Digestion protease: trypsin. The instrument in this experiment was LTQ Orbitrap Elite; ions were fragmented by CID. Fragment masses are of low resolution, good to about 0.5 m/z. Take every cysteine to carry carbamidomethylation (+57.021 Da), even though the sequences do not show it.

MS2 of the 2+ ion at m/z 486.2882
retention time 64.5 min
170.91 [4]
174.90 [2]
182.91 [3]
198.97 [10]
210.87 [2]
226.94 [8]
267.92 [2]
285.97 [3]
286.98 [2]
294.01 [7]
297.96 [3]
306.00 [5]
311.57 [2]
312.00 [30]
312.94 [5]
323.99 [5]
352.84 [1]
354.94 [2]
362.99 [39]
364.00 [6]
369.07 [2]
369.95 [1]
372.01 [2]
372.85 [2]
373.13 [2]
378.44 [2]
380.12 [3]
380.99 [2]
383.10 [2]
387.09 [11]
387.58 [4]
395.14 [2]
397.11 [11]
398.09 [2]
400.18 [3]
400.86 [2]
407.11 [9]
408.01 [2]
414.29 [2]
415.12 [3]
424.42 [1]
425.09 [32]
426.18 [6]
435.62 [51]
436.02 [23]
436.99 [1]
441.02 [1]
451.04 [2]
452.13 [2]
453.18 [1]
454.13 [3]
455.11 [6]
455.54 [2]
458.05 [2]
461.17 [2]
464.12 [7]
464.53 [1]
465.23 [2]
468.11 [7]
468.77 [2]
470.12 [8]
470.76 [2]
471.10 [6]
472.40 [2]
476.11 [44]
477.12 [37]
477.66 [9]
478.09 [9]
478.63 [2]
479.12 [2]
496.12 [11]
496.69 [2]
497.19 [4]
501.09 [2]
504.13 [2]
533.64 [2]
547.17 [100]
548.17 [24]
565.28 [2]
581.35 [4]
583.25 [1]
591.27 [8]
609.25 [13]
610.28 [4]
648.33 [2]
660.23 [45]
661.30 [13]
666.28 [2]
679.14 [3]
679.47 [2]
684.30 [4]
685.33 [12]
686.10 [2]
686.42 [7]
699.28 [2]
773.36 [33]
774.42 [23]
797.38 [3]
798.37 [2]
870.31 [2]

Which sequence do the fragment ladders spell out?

The neutral mass of the precursor (m/z 486.2882, 2+) is 970.562 Da.

Stepping through the y ions from the C-terminus, beginning from water plus a proton (19.018):
y2 306.00: +286.98 = perhaps M + R, or T + W (order unknown)
y3 362.99: +56.99 = G
y4 476.11: +113.12 = L/I
y5 547.17: +71.06 = A
y6 660.23: +113.06 = L/I
y7 773.36: +113.13 = L/I
From the final y ion to the full peptide (MH+): 198.21 = perhaps P + T, or V + V (order unknown)

Take a proton (1.007) as the start and read the b series from the N-terminus:
b2 198.97: +197.96 = perhaps P + T, or V + V (order unknown)
b3 312.00: +113.03 = L/I
b4 425.09: +113.09 = L/I
b5 496.12: +71.03 = A
b6 609.25: +113.13 = L/I
b7 666.28: +57.03 = G
b8 797.38: +131.10 = M
End of the b ladder to MH+ - H2O: 156.18 = R

These singly charged ions give only part of the sequence: <197.96>LLALGMR. Each L may be isoleucine.

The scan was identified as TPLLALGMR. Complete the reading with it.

- TP: calculated 198.100, observed 197.96
Its calculated mass is 970.563 Da, and the precursor gives 970.562.

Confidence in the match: high, 99%
Peak assignments: {"170.91": "a2", "198.97": "b2", "294.01": "b3-H2O", "306.00": "y2", "312.00": "b3", "362.99": "y3", "364.00": "y3 iso1", "387.09": "y7++", "397.11": "a4", "407.11": "b4-H2O", "408.01": "b4-H2O iso1", "425.09": "b4", "426.18": "b4 iso1", "435.62": "y8++", "476.11": "y4", "496.12": "b5", "547.17": "y5", "548.17": "y5 iso1", "591.27": "b6-H2O", "609.25": "b6", "610.28": "b6 iso1", "660.23": "y6", "661.30": "y6 iso1", "666.28": "b7", "773.36": "y7", "797.38": "b8"}